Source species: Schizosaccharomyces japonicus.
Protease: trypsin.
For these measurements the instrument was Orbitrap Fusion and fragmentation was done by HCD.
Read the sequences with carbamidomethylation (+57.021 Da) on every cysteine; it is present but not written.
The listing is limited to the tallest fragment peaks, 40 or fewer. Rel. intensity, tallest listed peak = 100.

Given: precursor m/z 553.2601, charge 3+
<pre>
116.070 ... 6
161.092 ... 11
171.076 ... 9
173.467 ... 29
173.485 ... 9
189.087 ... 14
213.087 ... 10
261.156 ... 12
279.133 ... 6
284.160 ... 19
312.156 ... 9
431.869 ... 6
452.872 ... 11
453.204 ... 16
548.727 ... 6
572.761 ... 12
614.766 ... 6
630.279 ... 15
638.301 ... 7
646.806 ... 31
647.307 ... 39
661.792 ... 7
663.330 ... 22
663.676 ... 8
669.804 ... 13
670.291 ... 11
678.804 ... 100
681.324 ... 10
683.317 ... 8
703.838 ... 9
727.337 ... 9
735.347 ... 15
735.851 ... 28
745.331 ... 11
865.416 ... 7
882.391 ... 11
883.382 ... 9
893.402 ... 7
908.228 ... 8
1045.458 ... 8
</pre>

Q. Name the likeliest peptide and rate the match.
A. STLPDVYHAM[+15.9949]HENK
Match confidence: 99%

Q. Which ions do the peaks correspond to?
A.
161.092 a2
171.076 b2-H2O
189.087 b2
213.087 int. PD
261.156 y2
284.160 b3-H2O
312.156 int. PDV
452.872 y11+++
453.204 y11+++ iso1
572.761 y9++
630.279 y10++
646.806 y11-CH4SO++
647.307 y11-CH4SO++ iso1
669.804 y11-H2O++
670.291 y11-NH3++
678.804 y11++
683.317 int. PDVYHA
735.347 y12++
745.331 y6
882.391 y7
1045.458 y8